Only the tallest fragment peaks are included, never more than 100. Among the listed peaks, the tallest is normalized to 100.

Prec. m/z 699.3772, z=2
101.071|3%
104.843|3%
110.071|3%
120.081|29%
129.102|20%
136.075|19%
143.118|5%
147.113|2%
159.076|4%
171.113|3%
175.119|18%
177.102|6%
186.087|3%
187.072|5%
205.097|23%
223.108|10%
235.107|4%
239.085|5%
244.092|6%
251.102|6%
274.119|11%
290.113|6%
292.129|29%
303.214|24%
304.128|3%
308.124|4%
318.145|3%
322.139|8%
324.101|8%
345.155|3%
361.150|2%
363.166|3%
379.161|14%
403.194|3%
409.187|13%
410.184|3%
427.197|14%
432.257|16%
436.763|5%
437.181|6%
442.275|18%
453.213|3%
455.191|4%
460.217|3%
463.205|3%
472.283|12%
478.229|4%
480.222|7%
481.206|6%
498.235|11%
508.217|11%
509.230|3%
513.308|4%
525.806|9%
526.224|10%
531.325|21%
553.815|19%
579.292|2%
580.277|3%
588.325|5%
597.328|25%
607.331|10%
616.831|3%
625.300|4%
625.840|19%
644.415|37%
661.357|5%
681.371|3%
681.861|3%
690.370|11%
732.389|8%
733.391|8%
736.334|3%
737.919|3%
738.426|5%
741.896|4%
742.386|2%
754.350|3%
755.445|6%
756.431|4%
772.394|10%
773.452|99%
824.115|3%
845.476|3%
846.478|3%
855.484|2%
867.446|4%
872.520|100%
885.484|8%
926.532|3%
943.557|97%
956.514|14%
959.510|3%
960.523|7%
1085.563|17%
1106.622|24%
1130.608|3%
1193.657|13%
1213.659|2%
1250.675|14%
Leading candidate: FGSYAVELVEKR
Estimated confidence: 0.99
Modified residues: none | Molecular formula: C64H100N16O19 | Precursor mass error: +3.4 ppm | Explained intensity: 72% | Bond coverage: 11 of 11 | Source protein: ATP-dependent 6-phosphofructokinase (pfkA, B2UL30) | Location: 301-312 | Residues whose order the peaks leave open: none
What each peak is:
mz,ion
120.081,Imm-F
136.075,Imm-Y
143.118,AV-CO internal
171.113,AV internal
175.119,y1
177.102,a2
205.097,b2
223.108,SY-CO internal
235.107,YA internal
251.102,SY internal
274.119,b3-H2O
290.113,GSY-H2O internal
292.129,b3
303.214,y2
304.128,SYA-H2O internal
308.124,GSY internal
322.139,SYA internal
379.161,GSYA internal
427.197,a4
432.257,y3
436.763,y7++
437.181,b4-H2O
455.191,b4
472.283,y8++
508.217,b5-H2O
531.325,y4
553.815,y9++
588.325,y10-H2O++
597.328,y10++
616.831,y11-H2O++
625.300,b6
625.840,y11++
644.415,y5
690.370,precursor-H2O++
736.334,b7-H2O
755.445,y6-H2O
756.431,y6-NH3
773.452,y6
872.520,y7
926.532,y8-NH3
943.557,y8
1106.622,y9
1193.657,y10
1250.675,y11

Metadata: Taxonomy: Akkermansia muciniphila ATCC BAA-835. Conditions of this sample: strain: MucT (ATCC BAA-835); material: cells; medium: basal medium; treatment: vehicle control; time: 21 h. The peptides come from proteins digested with trypsin. The measurements used Orbitrap Exploris 480 as the mass spectrometer and HCD for fragmentation.